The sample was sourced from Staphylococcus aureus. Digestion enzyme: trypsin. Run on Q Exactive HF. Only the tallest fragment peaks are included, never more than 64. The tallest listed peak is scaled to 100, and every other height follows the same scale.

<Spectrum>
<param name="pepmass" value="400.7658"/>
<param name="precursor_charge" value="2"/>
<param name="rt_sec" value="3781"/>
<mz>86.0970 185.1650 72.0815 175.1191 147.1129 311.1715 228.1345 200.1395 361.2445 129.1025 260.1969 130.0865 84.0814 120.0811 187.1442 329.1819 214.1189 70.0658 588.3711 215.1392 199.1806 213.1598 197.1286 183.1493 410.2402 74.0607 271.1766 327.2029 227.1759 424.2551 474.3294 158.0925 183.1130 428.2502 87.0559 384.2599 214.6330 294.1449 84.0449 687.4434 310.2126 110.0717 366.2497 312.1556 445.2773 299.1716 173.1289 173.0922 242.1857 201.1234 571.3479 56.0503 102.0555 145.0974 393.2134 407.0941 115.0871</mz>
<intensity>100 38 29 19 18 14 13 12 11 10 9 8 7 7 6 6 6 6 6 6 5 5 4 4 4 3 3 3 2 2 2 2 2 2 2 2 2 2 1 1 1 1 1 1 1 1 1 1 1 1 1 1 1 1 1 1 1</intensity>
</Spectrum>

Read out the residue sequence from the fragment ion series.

The neutral mass of the precursor (m/z 400.7658, 2+) is 799.517 Da.

The y ions, taken from the C-terminus, build up from water plus a proton (19.018):
y1 147.1129: +128.0951 = K
y2 260.1969: +113.0840 = L/I
y3 361.2445: +101.0476 = T
y4 474.3294: +113.0849 = L/I
y5 588.3711: +114.0417 = N
y6 687.4434: +99.0723 = V
Final y -> MH+: 113.08 = L/I

b series (read from the N-terminus; start 1.007, a proton):
b2 213.1598: +212.1525 = possibly L/I + V
b3 327.2029: +114.0431 = N

The peptide LVNITIK is the match, with a theoretical mass of 799.517 Da. The steps do not tell L from I, so the letters chosen there are not shown by the ladders.

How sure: 98%
Identified fragments: 72.0815 immonium V, 74.0607 immonium T, 84.0814 immonium K-NH3, 86.0970 immonium L/I, 87.0559 immonium N, 129.1025 y1-H2O, 130.0865 y1-NH3, 147.1129 y1, 185.1650 a2, 187.1442 internal-IT-CO, 197.1286 internal-IT-H2O, 200.1395 internal-NI-CO, 213.1598 b2, 214.1189 internal-VN, 215.1392 internal-IT, 228.1345 internal-NI, 242.1857 y2-H2O, 260.1969 y2, 311.1715 internal-NIT-H2O, 327.2029 b3, 329.1819 internal-NIT, 361.2445 y3, 428.2502 internal-VNIT, 474.3294 y4, 571.3479 y5-NH3, 588.3711 y5, 687.4434 y6